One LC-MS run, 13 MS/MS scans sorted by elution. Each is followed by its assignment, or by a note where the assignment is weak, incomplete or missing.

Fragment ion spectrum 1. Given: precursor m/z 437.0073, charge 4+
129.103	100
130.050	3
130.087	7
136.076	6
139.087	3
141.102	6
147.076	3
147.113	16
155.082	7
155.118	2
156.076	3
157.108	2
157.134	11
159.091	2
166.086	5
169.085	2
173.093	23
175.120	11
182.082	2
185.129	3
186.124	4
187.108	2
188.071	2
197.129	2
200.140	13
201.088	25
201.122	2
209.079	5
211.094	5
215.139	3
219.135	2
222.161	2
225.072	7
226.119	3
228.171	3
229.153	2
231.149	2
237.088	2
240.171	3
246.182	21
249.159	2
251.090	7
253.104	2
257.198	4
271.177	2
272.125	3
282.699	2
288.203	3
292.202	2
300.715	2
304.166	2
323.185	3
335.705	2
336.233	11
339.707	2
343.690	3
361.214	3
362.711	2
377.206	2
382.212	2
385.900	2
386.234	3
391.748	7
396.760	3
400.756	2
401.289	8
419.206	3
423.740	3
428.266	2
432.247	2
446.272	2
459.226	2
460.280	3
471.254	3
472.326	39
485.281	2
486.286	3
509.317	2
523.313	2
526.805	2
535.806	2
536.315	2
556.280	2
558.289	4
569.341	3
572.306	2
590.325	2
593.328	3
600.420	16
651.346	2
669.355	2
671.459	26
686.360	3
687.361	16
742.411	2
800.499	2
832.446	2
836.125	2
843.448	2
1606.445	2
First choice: not identified

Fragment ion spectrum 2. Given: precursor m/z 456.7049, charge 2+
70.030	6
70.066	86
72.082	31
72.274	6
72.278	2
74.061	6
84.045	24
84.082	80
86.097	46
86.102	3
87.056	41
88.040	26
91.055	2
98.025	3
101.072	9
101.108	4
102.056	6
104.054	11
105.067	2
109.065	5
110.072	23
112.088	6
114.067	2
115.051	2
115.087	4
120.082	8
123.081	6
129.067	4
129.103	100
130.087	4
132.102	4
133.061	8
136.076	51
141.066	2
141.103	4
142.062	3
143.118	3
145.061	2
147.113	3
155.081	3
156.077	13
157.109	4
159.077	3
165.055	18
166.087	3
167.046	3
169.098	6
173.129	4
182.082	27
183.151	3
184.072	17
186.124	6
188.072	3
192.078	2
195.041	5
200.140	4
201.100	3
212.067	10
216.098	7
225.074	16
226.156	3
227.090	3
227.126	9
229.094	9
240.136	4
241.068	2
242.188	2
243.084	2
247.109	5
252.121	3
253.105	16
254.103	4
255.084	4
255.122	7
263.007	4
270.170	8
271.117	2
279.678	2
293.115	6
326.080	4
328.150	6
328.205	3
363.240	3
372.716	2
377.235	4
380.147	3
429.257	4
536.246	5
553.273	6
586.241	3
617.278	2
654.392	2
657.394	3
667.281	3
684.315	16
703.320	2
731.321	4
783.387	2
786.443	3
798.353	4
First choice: NNMRSQY
Probability: 80%
Peak assignments:
136.076 imm(Y)
87.056 a1
182.082 y1
84.045 imm(Q-NH3)
684.315 y5
104.054 imm(M)
212.067 b2-NH3
101.072 imm(Q)
229.094 b2
112.088 imm(R-NH3)
553.273 y4
293.115 y2-NH3
536.246 y4-NH3
798.353 y6
731.321 b6
586.241 b5-NH3
201.100 a2
667.281 y5-NH3
380.147 y3-NH3

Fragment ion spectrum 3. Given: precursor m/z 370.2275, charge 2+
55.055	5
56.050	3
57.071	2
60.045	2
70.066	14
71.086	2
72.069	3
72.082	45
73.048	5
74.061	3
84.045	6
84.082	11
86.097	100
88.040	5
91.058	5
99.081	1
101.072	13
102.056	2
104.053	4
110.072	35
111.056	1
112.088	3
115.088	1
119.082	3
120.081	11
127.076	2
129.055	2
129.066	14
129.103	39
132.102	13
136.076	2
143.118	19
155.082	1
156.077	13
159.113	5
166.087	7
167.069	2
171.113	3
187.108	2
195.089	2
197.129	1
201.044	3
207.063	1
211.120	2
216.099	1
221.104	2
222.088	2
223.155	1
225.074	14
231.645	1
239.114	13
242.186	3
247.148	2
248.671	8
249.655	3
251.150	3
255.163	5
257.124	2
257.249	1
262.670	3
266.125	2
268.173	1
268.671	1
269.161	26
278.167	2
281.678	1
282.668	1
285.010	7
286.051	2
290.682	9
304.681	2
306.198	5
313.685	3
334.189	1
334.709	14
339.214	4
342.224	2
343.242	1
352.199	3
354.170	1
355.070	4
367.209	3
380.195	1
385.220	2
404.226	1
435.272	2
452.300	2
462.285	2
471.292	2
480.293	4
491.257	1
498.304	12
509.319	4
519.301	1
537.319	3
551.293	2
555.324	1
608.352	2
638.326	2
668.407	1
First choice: AGLKTHL
Probability: 70%
Peak assignments:
86.097 imm(L/I)
110.072 imm(H)
269.161 y2
143.118 GL-CO internal
334.709 y6 2+
129.066 b2
132.102 y1
239.114 TH internal
101.072 a2
498.304 y4
84.082 imm(K-NH3)
306.198 y5 2+
480.293 y4-H2O
251.150 y2-H2O
249.655 y4 2+
74.061 imm(T)
171.113 GL internal
352.199 y3-H2O
367.209 KTH internal
242.186 LK internal
221.104 TH-H2O internal
471.292 b5
304.681 b6 2+
608.352 b6
211.120 TH-CO internal
111.056 b2-H2O
668.407 y6

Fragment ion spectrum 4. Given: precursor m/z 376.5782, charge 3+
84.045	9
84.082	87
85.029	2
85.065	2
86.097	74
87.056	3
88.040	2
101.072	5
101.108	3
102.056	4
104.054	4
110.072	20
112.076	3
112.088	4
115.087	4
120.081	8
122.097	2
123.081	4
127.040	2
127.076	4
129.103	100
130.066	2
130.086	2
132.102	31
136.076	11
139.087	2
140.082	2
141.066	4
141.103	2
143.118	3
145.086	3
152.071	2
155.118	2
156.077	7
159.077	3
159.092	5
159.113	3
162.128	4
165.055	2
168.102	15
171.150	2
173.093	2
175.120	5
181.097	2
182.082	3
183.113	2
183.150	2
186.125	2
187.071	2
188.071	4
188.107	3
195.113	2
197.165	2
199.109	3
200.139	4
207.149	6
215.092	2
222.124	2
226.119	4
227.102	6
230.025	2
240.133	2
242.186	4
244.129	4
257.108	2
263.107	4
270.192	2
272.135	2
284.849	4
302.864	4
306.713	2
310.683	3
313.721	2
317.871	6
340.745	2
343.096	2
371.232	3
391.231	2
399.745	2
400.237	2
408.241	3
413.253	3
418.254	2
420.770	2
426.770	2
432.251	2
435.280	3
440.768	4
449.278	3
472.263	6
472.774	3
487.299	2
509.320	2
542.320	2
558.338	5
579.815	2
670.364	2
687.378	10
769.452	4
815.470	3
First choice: KDLKGKQVVL
Probability: 85%
Modifications: none | Mass error: +4.8 ppm | Bonds covered: 4 of 9
Peak assignments:
84.082 imm(K-NH3)
86.097 imm(L/I)
132.102 y1
84.045 imm(Q-NH3)
227.102 b2-NH3
101.072 imm(Q)
440.768 b8-NH3 2+
244.129 b2
226.119 b2-H2O
449.278 b8 2+
413.253 GKQV internal
101.108 a1
399.745 b7 2+
88.040 imm(D)
391.231 b7-NH3 2+

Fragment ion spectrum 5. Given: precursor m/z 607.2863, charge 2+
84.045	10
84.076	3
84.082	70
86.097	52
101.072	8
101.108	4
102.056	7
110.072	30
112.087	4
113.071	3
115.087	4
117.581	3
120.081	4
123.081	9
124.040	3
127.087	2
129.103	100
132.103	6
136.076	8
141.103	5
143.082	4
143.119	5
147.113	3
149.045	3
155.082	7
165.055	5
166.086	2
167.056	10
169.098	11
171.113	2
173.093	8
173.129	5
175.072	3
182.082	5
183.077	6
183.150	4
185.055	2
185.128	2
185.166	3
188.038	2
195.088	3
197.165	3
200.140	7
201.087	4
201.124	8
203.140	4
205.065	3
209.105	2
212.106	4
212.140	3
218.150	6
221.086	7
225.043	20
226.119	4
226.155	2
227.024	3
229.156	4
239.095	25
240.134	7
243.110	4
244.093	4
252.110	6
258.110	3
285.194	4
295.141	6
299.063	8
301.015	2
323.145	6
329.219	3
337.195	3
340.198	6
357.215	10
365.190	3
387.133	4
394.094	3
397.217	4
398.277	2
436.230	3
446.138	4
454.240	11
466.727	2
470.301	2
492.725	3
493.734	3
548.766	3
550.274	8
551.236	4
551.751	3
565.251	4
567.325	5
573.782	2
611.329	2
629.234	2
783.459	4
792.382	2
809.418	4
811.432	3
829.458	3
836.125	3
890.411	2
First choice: EAGM(ox)NQLGGHAL
Probability: 99%
Modifications: oxidation on M4 | Mass error: +1.9 ppm | Bonds covered: 9 of 11
Peak assignments:
86.097 imm(L/I)
110.072 imm(H)
454.240 y5
84.045 imm(E-H2O)
101.072 imm(Q)
173.093 a2
102.056 a1
183.077 b2-H2O
323.145 GGHA internal
132.103 y1
340.198 y3
252.110 GGH internal
567.325 y6
387.133 b4-H2O
203.140 y2
397.217 y4
201.087 b2
809.418 y8
258.110 b3
629.234 b6-H2O
185.128 y2-H2O

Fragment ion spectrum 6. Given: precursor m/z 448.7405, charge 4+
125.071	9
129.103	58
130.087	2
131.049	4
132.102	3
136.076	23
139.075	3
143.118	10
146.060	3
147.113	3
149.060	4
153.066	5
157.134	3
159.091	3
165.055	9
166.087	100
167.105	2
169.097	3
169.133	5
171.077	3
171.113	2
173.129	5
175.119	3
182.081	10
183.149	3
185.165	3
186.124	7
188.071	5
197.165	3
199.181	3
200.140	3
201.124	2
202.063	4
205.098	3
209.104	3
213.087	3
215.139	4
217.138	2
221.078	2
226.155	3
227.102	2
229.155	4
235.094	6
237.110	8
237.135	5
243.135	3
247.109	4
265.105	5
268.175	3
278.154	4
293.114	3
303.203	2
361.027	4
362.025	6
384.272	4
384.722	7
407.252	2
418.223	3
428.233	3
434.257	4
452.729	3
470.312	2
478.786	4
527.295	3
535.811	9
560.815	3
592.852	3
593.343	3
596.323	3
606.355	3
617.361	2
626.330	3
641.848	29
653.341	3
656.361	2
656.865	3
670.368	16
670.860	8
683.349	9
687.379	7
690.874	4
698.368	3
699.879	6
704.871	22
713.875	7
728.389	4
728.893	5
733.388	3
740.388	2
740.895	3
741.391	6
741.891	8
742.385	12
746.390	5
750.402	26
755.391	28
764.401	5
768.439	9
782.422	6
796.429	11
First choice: VKRSSEIRNPDGSTVF
Probability: 98%
Modifications: none | Mass error: +3.0 ppm | Bonds covered: 8 of 15
Peak assignments:
166.087 y1
641.848 b11 2+
755.391 b14-H2O 2+
704.871 b13-H2O 2+
535.811 b9 2+
713.875 b13 2+
687.379 b6
764.401 b14 2+
478.786 b8 2+
384.272 b3
527.295 b9-NH3 2+
428.233 b11 3+

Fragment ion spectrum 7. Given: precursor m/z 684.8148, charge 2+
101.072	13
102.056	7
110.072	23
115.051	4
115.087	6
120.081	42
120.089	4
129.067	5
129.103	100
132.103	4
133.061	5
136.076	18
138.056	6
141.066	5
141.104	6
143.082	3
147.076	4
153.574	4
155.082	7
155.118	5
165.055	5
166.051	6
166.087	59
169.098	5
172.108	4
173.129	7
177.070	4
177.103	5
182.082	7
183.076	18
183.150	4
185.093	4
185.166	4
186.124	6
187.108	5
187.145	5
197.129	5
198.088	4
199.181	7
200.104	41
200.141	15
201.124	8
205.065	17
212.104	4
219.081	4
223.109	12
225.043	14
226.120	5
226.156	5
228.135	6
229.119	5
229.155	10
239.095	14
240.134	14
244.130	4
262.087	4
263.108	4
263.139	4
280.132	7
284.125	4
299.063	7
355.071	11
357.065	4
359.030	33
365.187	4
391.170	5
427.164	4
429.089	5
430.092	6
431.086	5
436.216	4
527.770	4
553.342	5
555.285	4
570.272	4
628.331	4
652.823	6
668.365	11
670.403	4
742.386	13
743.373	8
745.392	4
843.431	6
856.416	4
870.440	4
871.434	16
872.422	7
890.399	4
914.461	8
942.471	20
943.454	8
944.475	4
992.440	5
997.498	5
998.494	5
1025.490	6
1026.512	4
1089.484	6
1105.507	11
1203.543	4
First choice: AQLGRTDEAM(ox)GGF
Probability: 95%
Modifications: oxidation on M10 | Mass error: +0.8 ppm | Bonds covered: 7 of 12
Peak assignments:
166.087 y1
120.081 imm(F)
200.104 b2
942.471 b9
183.076 b2-NH3
871.434 b8
101.072 imm(Q)
742.386 b7
223.109 y2
102.056 imm(E)
280.132 y3
843.431 a8
1089.484 b10
992.440 y10-CH4SO
172.108 a2
436.216 b8 2+
427.164 y4
262.087 M(ox)GG internal
1203.543 b12

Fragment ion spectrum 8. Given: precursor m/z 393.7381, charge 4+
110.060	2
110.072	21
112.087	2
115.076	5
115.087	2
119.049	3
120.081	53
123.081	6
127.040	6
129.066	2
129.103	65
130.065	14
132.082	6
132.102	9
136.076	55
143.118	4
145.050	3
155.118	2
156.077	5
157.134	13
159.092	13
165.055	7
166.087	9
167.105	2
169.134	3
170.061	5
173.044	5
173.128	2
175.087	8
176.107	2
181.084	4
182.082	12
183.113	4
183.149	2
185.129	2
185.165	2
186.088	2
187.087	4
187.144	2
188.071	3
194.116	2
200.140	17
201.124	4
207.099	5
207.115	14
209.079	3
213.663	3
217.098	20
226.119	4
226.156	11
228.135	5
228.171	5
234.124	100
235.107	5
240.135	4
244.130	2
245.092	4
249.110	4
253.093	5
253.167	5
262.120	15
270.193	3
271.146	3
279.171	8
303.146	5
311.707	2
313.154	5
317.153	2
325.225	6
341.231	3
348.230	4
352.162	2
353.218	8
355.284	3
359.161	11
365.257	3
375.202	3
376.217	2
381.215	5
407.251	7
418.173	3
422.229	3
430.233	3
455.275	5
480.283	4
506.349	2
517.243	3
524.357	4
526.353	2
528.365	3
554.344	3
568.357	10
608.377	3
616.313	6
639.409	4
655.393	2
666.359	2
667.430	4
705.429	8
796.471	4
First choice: ALRIGQVEPKVKAY
Probability: 90%
Modifications: none | Mass error: +2.4 ppm | Bonds covered: 7 of 13
Peak assignments:
136.076 imm(Y)
157.134 a2
182.082 y1
705.429 y6
353.218 y6 2+
381.215 y3
235.107 y2-H2O
480.283 y4
608.377 y5
341.231 b3
185.129 b2
112.087 imm(R-NH3)

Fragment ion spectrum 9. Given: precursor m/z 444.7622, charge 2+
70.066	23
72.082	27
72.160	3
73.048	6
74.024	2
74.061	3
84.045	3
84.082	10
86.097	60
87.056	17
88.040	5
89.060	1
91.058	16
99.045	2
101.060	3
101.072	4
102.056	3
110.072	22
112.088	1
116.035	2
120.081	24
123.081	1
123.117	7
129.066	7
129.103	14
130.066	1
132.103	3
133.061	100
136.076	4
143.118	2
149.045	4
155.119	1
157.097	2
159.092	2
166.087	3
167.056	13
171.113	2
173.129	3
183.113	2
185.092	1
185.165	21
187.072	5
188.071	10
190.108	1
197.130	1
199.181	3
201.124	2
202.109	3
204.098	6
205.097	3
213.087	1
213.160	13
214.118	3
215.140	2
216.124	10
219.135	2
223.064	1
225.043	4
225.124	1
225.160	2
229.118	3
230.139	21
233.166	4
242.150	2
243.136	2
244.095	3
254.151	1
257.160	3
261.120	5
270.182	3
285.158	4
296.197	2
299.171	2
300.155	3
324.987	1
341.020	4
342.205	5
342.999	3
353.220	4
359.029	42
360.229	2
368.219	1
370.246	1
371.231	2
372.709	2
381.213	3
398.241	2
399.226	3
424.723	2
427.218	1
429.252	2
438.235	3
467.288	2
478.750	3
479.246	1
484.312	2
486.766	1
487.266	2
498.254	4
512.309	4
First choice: unidentified

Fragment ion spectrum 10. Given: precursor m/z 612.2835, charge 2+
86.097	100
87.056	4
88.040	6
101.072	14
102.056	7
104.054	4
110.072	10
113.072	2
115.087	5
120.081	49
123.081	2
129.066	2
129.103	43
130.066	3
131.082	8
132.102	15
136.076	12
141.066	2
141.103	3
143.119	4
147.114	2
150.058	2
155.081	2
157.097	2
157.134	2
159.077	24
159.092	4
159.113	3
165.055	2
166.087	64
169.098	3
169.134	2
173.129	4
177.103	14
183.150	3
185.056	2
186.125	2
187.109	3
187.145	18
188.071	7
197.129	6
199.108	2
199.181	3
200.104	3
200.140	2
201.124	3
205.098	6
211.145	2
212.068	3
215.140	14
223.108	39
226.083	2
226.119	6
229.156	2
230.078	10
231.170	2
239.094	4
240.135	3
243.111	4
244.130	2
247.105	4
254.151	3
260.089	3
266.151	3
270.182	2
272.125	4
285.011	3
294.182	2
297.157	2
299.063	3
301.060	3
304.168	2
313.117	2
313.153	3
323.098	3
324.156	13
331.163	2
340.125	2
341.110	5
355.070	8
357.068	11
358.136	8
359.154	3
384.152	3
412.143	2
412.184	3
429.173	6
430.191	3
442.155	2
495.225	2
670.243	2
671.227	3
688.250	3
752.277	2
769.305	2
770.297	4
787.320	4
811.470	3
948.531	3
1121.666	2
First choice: DNQASDGVITGF
Probability: 99%
Modifications: none | Mass error: +4.8 ppm | Bonds covered: 8 of 11
Peak assignments:
86.097 imm(L/I)
166.087 y1
120.081 imm(F)
129.103 GV-CO internal
223.108 y2
159.077 AS internal
187.145 IT-CO internal
101.072 imm(Q)
215.140 IT internal
324.156 y3
230.078 b2
358.136 b3
131.082 AS-CO internal
429.173 b4
205.098 y2-H2O
197.129 IT-H2O internal
88.040 a1
341.110 b3-NH3
243.111 NQ internal
770.297 b8-NH3
787.320 b8
272.125 DGV internal
87.056 imm(N)
671.227 b7-NH3
200.104 QA internal
359.154 SDGV internal
212.068 b2-H2O
688.250 b7
260.089 SDG internal
141.066 AS-H2O internal
270.182 GVI internal
340.125 b3-H2O
412.143 b4-NH3
157.097 GV internal
769.305 b8-H2O
670.243 b7-H2O

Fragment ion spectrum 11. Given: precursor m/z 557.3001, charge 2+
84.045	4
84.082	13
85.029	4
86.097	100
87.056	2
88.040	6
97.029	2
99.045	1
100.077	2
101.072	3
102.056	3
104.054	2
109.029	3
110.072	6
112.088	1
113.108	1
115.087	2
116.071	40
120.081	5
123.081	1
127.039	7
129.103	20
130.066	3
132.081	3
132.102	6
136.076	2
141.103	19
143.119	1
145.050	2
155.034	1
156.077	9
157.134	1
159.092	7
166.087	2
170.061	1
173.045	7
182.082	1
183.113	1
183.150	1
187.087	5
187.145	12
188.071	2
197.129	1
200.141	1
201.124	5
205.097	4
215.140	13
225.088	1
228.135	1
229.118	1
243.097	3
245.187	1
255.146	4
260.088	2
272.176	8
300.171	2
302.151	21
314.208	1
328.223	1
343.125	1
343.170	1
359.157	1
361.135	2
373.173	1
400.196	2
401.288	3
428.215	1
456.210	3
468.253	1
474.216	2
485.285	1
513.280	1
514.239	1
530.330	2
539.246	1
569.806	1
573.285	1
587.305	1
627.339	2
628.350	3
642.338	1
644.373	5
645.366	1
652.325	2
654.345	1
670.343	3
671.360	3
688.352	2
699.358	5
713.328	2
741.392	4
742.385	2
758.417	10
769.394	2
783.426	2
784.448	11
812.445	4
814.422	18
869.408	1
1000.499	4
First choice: LWGERGLPW
Probability: 90%
Modifications: none | Mass error: +8.0 ppm | Bonds covered: 6 of 8
Peak assignments:
86.097 imm(L/I)
302.151 y2
814.422 y7
784.448 a7
272.176 a2
159.092 imm(W)
699.358 b6
187.087 y1-H2O
812.445 b7
84.045 imm(E-H2O)
1000.499 y8
205.097 y1
671.360 a6
102.056 imm(E)
400.196 GERG internal
300.171 b2
112.088 imm(R-NH3)
642.338 b5

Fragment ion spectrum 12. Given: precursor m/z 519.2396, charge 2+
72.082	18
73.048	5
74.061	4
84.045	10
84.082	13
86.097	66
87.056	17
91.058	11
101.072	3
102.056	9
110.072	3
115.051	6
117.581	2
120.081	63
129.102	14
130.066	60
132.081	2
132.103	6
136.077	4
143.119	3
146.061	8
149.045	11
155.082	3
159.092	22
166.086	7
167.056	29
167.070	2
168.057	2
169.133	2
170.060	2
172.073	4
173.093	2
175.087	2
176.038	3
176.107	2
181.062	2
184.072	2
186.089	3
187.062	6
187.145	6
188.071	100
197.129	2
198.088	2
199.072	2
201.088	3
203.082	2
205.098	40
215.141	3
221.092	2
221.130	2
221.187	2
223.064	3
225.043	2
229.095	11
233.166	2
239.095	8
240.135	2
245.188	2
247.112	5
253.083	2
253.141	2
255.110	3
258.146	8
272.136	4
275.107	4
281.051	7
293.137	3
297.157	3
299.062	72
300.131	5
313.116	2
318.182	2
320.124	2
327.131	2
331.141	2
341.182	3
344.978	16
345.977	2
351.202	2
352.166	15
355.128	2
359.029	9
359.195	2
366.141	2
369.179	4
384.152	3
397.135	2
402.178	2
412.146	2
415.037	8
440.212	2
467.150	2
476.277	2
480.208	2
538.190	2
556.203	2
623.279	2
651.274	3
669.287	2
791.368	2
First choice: GGNAESGLFW
Probability: 50%
Peak assignments:
86.097 imm(L/I)
120.081 imm(F)
205.098 y1
159.092 imm(W)
87.056 a2
352.166 y2
229.095 b3
84.045 imm(E-H2O)
102.056 imm(E)
258.146 SGL internal
115.051 b2
300.131 b4
272.136 a4
412.146 b5-NH3
556.203 b7-NH3
791.368 y7-H2O
669.287 b8-NH3
240.135 SGL-H2O internal
318.182 GLF internal

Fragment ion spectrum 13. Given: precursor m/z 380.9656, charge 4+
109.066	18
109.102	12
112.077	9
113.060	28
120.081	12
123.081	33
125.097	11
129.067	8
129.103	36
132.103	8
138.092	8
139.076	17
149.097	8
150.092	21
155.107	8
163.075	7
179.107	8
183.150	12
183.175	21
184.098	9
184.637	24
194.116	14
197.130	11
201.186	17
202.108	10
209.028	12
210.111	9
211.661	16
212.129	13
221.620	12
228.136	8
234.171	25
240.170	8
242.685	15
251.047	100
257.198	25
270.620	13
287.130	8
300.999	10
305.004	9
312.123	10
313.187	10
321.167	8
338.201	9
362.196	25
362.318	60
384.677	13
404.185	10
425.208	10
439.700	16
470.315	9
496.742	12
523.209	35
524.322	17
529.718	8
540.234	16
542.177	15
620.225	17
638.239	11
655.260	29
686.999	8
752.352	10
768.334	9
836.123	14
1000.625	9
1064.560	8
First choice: no confident match

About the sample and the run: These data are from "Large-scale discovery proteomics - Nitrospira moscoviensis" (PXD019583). Biological source: Nitrospira moscoviensis. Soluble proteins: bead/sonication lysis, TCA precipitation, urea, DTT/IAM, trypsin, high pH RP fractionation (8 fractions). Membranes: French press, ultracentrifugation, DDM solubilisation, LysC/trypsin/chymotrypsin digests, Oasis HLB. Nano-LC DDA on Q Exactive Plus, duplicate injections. Digestion: chymotrypsin.